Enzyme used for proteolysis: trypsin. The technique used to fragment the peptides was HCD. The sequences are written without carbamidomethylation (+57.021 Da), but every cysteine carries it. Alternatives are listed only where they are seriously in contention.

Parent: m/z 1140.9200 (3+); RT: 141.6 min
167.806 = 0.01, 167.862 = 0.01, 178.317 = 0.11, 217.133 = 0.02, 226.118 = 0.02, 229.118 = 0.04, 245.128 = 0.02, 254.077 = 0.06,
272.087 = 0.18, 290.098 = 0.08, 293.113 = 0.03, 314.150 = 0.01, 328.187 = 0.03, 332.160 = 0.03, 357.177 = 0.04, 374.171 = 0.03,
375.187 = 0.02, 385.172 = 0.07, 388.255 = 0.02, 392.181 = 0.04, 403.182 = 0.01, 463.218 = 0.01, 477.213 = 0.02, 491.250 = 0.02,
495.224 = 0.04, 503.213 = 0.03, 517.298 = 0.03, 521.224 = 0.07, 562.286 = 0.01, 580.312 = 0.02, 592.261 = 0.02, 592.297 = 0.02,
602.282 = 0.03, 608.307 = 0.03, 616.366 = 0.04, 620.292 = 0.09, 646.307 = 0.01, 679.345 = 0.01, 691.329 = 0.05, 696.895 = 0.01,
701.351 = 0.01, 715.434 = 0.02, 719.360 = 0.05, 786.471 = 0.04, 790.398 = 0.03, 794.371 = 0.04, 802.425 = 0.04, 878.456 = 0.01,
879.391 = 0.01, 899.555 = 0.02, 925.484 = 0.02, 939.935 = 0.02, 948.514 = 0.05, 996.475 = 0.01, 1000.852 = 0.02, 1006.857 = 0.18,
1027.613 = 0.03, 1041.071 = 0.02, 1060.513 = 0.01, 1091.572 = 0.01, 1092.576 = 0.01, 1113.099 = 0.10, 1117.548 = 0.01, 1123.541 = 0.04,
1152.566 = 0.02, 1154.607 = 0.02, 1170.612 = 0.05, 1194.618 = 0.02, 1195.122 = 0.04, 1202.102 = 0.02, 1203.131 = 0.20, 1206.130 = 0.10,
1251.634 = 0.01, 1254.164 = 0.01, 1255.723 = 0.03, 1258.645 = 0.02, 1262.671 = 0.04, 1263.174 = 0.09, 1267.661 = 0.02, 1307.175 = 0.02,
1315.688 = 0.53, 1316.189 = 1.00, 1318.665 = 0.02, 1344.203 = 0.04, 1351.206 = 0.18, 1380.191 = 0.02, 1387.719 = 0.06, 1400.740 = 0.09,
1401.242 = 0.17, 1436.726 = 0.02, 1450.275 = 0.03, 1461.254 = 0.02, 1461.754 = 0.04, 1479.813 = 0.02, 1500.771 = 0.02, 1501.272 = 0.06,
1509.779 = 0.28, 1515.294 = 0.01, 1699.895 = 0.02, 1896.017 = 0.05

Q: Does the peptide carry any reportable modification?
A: No modifications to list.

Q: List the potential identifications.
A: DSSIPFSYIADGSGKPVGYSHDIQLAVVEQLK
ID confidence: almost certain, 99%

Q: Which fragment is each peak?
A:
272.087 b3-H2O
290.098 b3
314.150 internal PFS-H2O
328.187 internal VVE
332.160 internal PFS
357.177 internal DIQ
375.187 a4
385.172 b4-H2O
388.255 y3
403.182 b4
463.218 internal YIAD
495.224 internal PFSY
517.298 y4
608.307 internal PFSYI
616.366 y5
679.345 internal PFSYIA
696.895 y12(2+)
715.434 y6
786.471 y7
879.391 b8-H2O
899.555 y8
948.514 y17(2+)
1027.613 y9
1041.071 y19(2+)
1113.099 y21(2+)
1170.612 y22(2+)
1206.130 y23(2+)
1254.164 y24-NH3(2+)
1255.723 y11
1262.671 y24(2+)
1263.174 y24(2+) isotope
1344.203 y25(2+)
1387.719 y26(2+)
1461.254 y27(2+)
1461.754 y27(2+) isotope
1479.813 y13
1500.771 y28-H2O(2+)
1501.272 y28-NH3(2+)
1509.779 y28(2+)
1699.895 y15
1896.017 y17